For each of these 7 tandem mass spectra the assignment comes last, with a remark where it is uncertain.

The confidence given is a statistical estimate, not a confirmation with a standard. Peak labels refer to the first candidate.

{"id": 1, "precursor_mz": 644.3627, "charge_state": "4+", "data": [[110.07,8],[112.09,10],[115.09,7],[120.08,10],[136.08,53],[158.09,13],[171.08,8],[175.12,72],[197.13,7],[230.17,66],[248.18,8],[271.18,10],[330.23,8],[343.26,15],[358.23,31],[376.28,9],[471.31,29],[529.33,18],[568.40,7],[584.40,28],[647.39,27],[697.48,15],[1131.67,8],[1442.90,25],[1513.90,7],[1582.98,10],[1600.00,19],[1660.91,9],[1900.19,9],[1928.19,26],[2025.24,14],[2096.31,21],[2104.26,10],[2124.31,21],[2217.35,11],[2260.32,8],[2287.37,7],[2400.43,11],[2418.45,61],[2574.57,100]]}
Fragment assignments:
y1: 175.12
y13: 1660.91
b1: 343.26
b2: 529.33
y1-NH3: 158.09
y2-NH3: 271.18
imm R-NH3: 112.09
whole tag: 230.17
Proposed peptide: [TMT6plex]-LWVGTGASEAEK[TMT6plex]TGAQELLR [60%]

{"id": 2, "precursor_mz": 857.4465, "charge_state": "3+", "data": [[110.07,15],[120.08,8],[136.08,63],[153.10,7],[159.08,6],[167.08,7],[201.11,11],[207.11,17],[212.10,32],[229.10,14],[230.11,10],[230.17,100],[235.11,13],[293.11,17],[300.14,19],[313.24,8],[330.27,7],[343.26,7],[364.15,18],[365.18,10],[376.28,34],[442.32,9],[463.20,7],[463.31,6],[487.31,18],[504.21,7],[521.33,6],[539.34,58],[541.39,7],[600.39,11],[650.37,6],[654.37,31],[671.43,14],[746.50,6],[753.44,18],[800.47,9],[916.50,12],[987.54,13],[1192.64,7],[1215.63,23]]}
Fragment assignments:
y1: 376.28
y2: 539.34
y3: 654.37
y4: 753.44
y5: 916.50
y6: 987.54
y8: 1215.63
b2: 159.08
b3: 230.11
b9: 1192.64
y2-H2O: 521.33
b3-H2O: 212.10
b5-H2O: 504.21
internal PM-CO: 201.11
internal AY-CO: 207.11
internal PM: 229.10
internal AY: 235.11
internal YE: 293.11
internal PMA: 300.14
internal AYE: 364.15
internal YPMA: 463.20
internal EK[TMT6plex]: 487.31
internal LEK[TMT6plex]: 600.39
internal EK[TMT6plex]Y: 650.37
internal ALEK[TMT6plex]: 671.43
imm Y: 136.08
whole tag: 230.17
Proposed peptide: ASAYEALEK[TMT6plex]YPMAYVDYK[TMT6plex] [99%]

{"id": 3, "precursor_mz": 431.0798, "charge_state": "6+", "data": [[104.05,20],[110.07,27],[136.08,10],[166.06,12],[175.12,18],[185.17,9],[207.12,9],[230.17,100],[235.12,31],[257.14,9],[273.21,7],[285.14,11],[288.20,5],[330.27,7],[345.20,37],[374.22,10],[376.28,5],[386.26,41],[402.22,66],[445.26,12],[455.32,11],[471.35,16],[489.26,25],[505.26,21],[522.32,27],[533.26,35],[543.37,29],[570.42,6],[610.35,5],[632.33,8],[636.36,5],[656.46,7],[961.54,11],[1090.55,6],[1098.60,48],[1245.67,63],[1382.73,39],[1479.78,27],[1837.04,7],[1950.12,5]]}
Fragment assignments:
y1: 175.12
y3: 489.26
y5: 961.54
y6: 1098.60
y7: 1245.67
y8: 1382.73
y9: 1479.78
y10: 1837.04
y11: 1950.12
b1: 345.20
b2: 402.22
b3: 533.26
b4: 632.33
a2: 374.22
a3: 505.26
internal PH-CO: 207.12
internal PH: 235.12
internal HF-CO: 257.14
internal HF: 285.14
internal K[TMT6plex]P: 455.32
internal LK[TMT6plex]: 471.35
internal VLK[TMT6plex]: 570.42
internal HK[TMT6plex]D: 610.35
imm M: 104.05
imm H: 110.07
whole tag: 230.17
Proposed peptide: [TMT6plex]-N[Deamidated]GMVLK[TMT6plex]PHFHK[TMT6plex]DWQR [99%]

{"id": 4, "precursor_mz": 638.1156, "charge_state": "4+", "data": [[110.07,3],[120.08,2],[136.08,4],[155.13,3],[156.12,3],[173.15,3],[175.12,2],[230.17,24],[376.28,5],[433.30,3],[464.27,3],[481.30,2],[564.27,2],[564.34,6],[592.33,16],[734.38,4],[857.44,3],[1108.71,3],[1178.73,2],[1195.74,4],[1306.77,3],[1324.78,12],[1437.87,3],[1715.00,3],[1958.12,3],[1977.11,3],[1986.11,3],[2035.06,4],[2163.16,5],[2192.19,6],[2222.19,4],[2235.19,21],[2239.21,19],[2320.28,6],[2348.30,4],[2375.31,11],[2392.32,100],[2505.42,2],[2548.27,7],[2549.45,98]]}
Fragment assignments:
y1: 376.28
y2: 433.30
y3: 564.34
y11: 1977.11
b8: 1715.00
b11: 1986.11
a11: 1958.12
precursor: 2549.45
imm F: 120.08
whole tag: 230.17
Proposed peptide: [TMT6plex]-TIEK[TMT6plex]FEK[TMT6plex]EAAEMGK[TMT6plex] and a sodium ion in place of a proton (+21.982 Da), position not fixed by the fragments [40%]

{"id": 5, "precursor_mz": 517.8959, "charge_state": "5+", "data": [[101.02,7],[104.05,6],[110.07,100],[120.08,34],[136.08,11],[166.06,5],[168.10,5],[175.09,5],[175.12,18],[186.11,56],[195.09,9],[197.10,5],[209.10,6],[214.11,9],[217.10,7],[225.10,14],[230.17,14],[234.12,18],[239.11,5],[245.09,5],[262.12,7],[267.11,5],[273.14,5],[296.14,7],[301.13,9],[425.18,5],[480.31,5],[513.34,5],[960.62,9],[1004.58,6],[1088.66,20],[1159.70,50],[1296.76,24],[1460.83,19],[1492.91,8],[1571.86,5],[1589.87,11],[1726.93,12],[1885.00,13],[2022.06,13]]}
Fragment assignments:
y9: 1492.91
imm M: 104.05
imm H: 110.07
whole tag: 230.17
Proposed peptide: [TMT6plex]-WLTSMQDHSRPPQGK[TMT6plex]K[TMT6plex] selected as M+2 [60%]

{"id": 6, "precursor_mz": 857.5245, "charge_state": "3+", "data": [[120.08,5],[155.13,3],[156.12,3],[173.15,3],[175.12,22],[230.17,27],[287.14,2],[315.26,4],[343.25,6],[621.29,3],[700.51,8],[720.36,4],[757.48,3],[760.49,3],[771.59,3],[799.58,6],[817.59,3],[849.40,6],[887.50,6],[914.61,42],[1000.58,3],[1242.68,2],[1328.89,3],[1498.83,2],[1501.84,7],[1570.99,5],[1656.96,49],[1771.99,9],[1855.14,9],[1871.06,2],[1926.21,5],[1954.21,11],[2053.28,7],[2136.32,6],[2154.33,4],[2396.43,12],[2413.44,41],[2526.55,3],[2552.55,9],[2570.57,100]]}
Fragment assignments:
y1: 175.12
y9: 887.50
y10: 1000.58
y13: 1242.68
y15: 1656.96
y16: 1771.99
y17: 1871.06
b1: 343.25
b2: 700.51
b3: 799.58
b4: 914.61
b6: 1328.89
b9: 1570.99
b13: 1855.14
b14: 1954.21
b15: 2053.28
b16: 2154.33
y2-NH3: 287.14
b16-H2O: 2136.32
a1: 315.26
a3: 771.59
a14: 1926.21
precursor: 2570.57
whole tag: 230.17
Proposed peptide: [TMT6plex]-IK[TMT6plex]VN[Deamidated]GK[TMT6plex]AGNLGGGVVTIER [99%]

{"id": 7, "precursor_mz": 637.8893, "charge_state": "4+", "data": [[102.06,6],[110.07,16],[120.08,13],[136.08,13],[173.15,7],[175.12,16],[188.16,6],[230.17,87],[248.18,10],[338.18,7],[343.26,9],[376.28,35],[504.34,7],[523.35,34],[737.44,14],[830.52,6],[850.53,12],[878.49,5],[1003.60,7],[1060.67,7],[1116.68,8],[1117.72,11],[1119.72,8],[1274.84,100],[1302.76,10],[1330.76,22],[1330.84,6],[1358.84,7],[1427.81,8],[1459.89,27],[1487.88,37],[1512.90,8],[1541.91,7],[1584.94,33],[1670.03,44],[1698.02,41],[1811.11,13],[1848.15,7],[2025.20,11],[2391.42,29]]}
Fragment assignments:
y1: 376.28
y2: 523.35
y4: 737.44
y5: 850.53
y7: 1060.67
b3: 830.52
b6: 1358.84
b7: 1487.88
b8: 1584.94
b9: 1698.02
b10: 1811.11
b12: 2025.20
a6: 1330.84
a7: 1459.89
a9: 1670.03
imm E: 102.06
imm F: 120.08
whole tag: 230.17
Proposed peptide: [TMT6plex]-NK[TMT6plex]EGNK[TMT6plex]EPILVDFK[TMT6plex] selected as M+1 [99%]

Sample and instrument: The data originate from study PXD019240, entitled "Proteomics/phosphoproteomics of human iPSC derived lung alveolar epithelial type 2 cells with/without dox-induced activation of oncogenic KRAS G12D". Taxon: Homo sapiens. Cleavage enzyme: trypsin. Instrument | Q Exactive HF-X. Note that fragments of known charge are reported as if singly charged.